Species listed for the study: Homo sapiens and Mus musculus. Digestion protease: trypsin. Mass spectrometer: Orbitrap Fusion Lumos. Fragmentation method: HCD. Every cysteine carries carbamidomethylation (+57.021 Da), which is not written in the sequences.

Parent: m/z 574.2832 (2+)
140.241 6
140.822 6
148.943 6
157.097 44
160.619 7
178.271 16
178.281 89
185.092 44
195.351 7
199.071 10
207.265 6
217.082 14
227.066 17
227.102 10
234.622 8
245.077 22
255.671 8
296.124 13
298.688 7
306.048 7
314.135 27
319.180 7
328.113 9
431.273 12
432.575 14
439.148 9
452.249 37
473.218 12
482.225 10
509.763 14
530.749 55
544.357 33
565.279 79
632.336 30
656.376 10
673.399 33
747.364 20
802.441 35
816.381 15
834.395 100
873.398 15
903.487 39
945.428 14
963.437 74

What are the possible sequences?
EDTEELRQK (almost certain, 99%)

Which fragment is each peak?
  431.273 y3
  544.357 y4
  673.399 y5
  802.441 y6
  903.487 y7
  452.249 y7^2+
  509.763 y8^2+
  245.077 b2
  873.398 b7
  656.376 y5-NH3
  227.066 b2-H2O
  328.113 b3-H2O
  217.082 a2
  565.279 precursor-H2O^2+

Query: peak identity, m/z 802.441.
The peak at m/z 802.441 comes from y6, that is, the last 6 residues (EELRQK), charge 1+.

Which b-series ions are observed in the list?
b2 and b7.

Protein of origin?
G patch domain-containing protein 8 (GPATCH8, Q9UKJ3, Homo sapiens), residues 106 to 114 (not unique: other genes encoding it, 1).

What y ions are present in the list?
y3, y4, y5, y6, y7 and y8.